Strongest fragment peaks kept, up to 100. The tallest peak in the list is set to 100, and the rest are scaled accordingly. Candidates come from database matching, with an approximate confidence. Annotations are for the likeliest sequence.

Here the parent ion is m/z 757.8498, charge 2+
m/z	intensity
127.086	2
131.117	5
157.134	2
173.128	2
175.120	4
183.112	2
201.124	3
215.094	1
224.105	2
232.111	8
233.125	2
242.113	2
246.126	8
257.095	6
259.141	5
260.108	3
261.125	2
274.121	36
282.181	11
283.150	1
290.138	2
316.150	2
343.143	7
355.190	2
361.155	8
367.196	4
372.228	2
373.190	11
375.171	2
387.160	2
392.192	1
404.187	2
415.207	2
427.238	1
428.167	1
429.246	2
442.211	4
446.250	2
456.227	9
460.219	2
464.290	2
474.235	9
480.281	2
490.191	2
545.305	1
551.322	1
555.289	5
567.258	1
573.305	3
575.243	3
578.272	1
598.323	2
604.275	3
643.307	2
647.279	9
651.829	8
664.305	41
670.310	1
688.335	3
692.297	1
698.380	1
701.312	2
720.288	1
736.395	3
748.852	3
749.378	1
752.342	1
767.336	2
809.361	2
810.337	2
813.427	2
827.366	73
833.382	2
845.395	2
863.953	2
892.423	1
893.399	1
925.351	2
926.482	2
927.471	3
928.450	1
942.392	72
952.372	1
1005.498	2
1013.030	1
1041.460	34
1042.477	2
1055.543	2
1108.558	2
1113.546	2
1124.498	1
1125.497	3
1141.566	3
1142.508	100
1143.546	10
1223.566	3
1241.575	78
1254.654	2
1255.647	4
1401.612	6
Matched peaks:
173.128  internal-VT-CO
175.120  y1
183.112  internal-VT-H2O
201.124  internal-VT
232.111  internal-C[Carbamidomethyl]V-CO
246.126  a2
260.108  internal-C[Carbamidomethyl]V
261.125  internal-YP
274.121  b2
316.150  internal-TVD
343.143  internal-C[Carbamidomethyl]VT-H2O
361.155  internal-C[Carbamidomethyl]VT
373.190  b3
387.160  y3-NH3
404.187  y3
456.227  b4-H2O
460.219  internal-C[Carbamidomethyl]VTV
474.235  b4
490.191  internal-PYND
555.289  b5-H2O
573.305  b5
647.279  y5-NH3
664.305  y5
688.335  b6
692.297  y11-H2O^2
701.312  y11^2
809.361  y6-H2O
810.337  y6-NH3
827.366  y6
833.382  b7-H2O
942.392  y7
1041.460  y8
1124.498  y9-H2O
1142.508  y9
1223.566  y10-H2O
1241.575  y10
1401.612  y11
Suggested sequence: IC[Carbamidomethyl]VTVDYPYNDR (very strong)
Calculated monoisotopic mass: 1513.6871 Da
Mass error: -1.4 ppm
Explained intensity: 78%
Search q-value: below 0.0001
Protein match: Disintegrin and metalloproteinase domain-containing protein 2 (ADAM2, A0A8D1KBK0)
Location: 570-581
Observed mass: 1513.685 Da
Order not fixed by the main ion series: P8-Y9, N10-D11

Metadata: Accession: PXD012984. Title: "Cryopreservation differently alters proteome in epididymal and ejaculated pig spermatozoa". Sample origin: Sus scrofa domesticus. The sample: material: spermatozoa. The protease here was trypsin. The measurements were made on TripleTOF 5600.